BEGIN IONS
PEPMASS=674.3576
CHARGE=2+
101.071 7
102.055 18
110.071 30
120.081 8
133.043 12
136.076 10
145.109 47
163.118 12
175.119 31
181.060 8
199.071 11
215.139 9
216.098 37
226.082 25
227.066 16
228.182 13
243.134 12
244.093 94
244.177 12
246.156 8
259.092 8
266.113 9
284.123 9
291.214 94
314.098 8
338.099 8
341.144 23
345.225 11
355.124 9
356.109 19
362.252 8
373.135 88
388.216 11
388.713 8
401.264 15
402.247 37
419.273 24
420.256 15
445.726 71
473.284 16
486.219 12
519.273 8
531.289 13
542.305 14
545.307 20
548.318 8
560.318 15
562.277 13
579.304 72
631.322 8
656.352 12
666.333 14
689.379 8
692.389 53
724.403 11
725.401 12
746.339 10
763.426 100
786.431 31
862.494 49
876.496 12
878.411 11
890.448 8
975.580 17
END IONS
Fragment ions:
y(1) 291.214
y(2) 419.273
y(3) 579.304
y(4) 692.389
y(5) 763.426
y(6) 862.494
y(7) 975.580
b(2) 244.093
b(3) 373.135
b(4) 486.219
y(2)-H2O 401.264
y(2)-NH3 402.247
y(3)-NH3 562.277
b(2)-H2O 226.082
b(2)-NH3 227.066
b(3)-H2O 355.124
b(3)-NH3 356.109
a(2) 216.098
internal EL-CO 215.139
internal EL 243.134
internal EE 259.092
imm. Q 101.071
imm. E 102.055
imm. C(cam) 133.043
whole tag 145.109
Candidate peptides:
#1 NEELVALC[Carbamidomethyl]QK[iTRAQ4plex] (confidence 0.99)
Modifications: carbamidomethylation on C8 and an iTRAQ 4-plex tag on K10; Molecular formula: C54[13C]3H98N15[15N]O19S; Matched intensity: 62%; Bond coverage: 8 of 9; From protein: Beta-defensin 15 (Defb15, Q8R2I5); Position in protein: 40-49; Taxon: Mus musculus; Precursor neutral mass: 1346.701 Da; Order not shown by the fragments: N1-E2

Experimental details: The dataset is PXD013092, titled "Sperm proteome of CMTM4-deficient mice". The material is from Mus musculus. Sample conditions: material: sperm; itraq mix: Cmtm4 knockout and wild type. Digested with trypsin. Tandem mass spectra were obtained on Q Exactive.